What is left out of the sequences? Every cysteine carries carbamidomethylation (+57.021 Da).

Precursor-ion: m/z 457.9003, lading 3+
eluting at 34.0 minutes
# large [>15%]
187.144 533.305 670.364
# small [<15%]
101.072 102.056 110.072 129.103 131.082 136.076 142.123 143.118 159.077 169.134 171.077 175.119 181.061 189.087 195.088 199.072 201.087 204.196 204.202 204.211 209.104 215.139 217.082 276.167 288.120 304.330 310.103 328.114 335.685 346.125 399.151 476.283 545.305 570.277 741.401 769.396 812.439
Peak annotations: 175.119 y1+; 276.167 y2+; 476.283 y4+; 533.305 y5+; 670.364 y6+; 335.685 y6++; 741.401 y7+; 812.439 y8+; 215.139 b2+; 570.277 y11-H2O++; 187.144 a2+; 131.082 internal-GT-CO; 159.077 internal-GT; 189.087 internal-ES-CO; 195.088 internal-HG; 199.072 internal-ES-H2O; 201.087 internal-EA; 209.104 internal-AH; 217.082 internal-ES; 288.120 internal-SEA; 328.114 internal-ESE-H2O; 346.125 internal-ESE; 102.056 imm E; 110.072 imm H
Peptide: TIESEAAHGTVTR 99%
Chemical formula: C56H94N18O22
Calculated mass: 1370.6790 Da
Precursor mass error: +0.0 ppm
Share of listed intensity explained: 80%
Backbone bonds with an ion: 8 of 12
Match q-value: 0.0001
Residues the ladder does not order: T1-I2, E3-E5, T10-V11

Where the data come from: Protein digestion was performed with trypsin. Measurements were performed with Q Exactive as the instrument.